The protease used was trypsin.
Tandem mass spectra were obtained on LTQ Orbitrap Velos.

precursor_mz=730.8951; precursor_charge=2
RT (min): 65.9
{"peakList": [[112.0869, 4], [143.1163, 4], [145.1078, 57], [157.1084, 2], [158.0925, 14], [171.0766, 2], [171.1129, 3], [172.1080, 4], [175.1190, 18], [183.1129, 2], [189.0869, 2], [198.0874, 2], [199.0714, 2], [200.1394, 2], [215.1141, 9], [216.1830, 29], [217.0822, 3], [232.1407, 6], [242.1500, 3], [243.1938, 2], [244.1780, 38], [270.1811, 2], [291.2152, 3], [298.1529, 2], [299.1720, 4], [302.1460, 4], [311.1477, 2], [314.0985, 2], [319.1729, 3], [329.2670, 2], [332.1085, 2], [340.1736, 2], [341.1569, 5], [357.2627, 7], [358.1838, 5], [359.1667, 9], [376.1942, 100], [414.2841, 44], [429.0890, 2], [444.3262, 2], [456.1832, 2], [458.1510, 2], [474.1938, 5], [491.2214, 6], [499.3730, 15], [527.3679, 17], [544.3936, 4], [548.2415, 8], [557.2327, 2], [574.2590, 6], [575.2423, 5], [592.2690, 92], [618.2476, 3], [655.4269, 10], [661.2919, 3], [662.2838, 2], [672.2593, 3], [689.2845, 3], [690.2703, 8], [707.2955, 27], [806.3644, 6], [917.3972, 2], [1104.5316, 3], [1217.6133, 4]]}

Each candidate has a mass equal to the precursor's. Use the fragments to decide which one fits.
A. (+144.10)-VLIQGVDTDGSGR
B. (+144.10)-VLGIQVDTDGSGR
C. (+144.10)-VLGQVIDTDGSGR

Option B.

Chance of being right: 99%
Matched peaks: 112.0869: imm. R-NH3; 143.1163: int(LG-CO); 145.1078: tag ion; 157.1084: y1-H2O; 158.0925: y1-NH3; 171.1129: int(LG); 175.1190: y1; 189.0869: int(DT-CO); 199.0714: int(DT-H2O); 215.1141: y2-NH3; 216.1830: a1; 217.0822: int(DT); 232.1407: y2; 242.1500: int(IQ); 244.1780: b1; 299.1720: int(GIQ); 302.1460: y3-NH3; 314.0985: int(DTD-H2O); 319.1729: y3; 329.2670: a2; 332.1085: int(DTD); 357.2627: b2; 358.1838: y4-H2O; 359.1667: y4-NH3; 376.1942: y4; 414.2841: b3; 474.1938: y5-NH3; 491.2214: y5; 499.3730: a4; 527.3679: b4; 574.2590: y6-H2O; 575.2423: y6-NH3; 592.2690: y6; 655.4269: b5; 689.2845: y7-H2O; 690.2703: y7-NH3; 707.2955: y7; 806.3644: y8; 917.3972: y9-NH3; 1104.5316: y11; 1217.6133: y12